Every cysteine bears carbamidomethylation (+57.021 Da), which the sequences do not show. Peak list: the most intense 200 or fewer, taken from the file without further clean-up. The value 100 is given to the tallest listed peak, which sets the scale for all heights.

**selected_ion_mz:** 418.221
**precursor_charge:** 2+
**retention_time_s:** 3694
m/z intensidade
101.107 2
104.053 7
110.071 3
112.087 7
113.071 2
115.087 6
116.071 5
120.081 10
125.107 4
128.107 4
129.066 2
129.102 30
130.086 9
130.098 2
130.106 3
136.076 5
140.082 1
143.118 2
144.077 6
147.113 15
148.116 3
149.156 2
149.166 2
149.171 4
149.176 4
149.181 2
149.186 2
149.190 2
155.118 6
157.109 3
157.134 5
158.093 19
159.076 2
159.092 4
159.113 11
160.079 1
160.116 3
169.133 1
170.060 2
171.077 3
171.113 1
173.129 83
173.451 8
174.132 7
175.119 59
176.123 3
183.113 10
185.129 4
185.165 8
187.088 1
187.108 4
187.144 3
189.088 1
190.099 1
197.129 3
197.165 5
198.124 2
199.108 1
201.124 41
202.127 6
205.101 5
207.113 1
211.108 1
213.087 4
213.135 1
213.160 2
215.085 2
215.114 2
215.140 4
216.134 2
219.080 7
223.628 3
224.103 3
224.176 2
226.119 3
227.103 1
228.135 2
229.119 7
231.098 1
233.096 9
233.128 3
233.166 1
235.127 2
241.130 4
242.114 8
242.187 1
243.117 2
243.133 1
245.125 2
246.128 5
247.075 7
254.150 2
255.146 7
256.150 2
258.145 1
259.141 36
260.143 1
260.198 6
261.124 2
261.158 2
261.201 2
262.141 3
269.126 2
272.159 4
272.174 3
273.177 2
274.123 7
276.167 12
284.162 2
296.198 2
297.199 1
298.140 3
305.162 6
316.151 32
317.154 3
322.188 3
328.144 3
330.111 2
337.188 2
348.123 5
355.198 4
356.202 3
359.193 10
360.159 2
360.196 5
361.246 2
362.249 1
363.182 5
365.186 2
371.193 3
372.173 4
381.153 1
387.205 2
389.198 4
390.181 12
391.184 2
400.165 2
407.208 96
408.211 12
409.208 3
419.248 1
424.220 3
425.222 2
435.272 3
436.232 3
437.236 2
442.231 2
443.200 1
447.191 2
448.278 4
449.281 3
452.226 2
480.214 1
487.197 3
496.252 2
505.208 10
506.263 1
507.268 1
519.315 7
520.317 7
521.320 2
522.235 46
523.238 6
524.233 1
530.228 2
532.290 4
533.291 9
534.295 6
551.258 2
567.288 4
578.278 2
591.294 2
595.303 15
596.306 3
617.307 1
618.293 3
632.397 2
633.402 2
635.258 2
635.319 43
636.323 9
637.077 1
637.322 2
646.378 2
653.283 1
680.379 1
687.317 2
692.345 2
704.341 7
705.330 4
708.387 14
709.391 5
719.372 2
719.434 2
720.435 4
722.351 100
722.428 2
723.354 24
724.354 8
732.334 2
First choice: ISLDMTR
Reliability: secure
Modified residues: none; Molecular formula: C34H62N10O12S; Source protein: Elongation factor G (fusA, Q8R602); Protein positions: 5-11; Precursor neutral mass: 834.427 Da
Assignments: y1 (175.119); y2 (276.167); y3 (407.208); y4 (522.235); y5 (635.319); y6 (722.351); b2 (201.124); y1-H2O (157.109); y1-NH3 (158.093); y2-NH3 (259.141); y3-H2O (389.198); y3-NH3 (390.181); y4-NH3 (505.208); y5-H2O (617.307); y5-NH3 (618.293); y6-H2O (704.341); y6-NH3 (705.330); b2-H2O (183.113); b3-H2O (296.198); a2 (173.129); internal MT-CO (205.101); internal MT-H2O (215.085); internal DM-CO (219.080); internal LD (229.119); internal MT (233.096); internal DM (247.075); internal SLD-H2O (298.140); internal SLD (316.151); internal DMT-H2O (330.111); internal DMT (348.123); internal LDM (360.159); internal SLDM (447.191); imm. M (104.053); imm. R-NH3 (112.087); a2+i (174.132); y1+i (176.123); b2+i (202.127); y2-NH3+i (260.143); internal SLD+i (317.154); y3-NH3+i (391.184); y3+i (408.211); y4+i (523.238); y5+i (636.323); y5+2i (637.322); y6+i (723.354); y6+2i (724.354)
Likely co-fragmented peptide: LSIASTIK [z=2] - y1 (147.113); y2 (260.198); y3 (361.246); y4 (448.278); y5 (519.315); y6 (632.397); y7 (719.434)

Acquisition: Species of origin: Fusobacterium nucleatum subsp. nucleatum ATCC 23726. Sample details: strain: ATCC 23726; material: cells; genome: NZ_CP028109.1. The proteins underwent trypsin digestion. Precursors were fragmented using HCD; instrument: Orbitrap Fusion.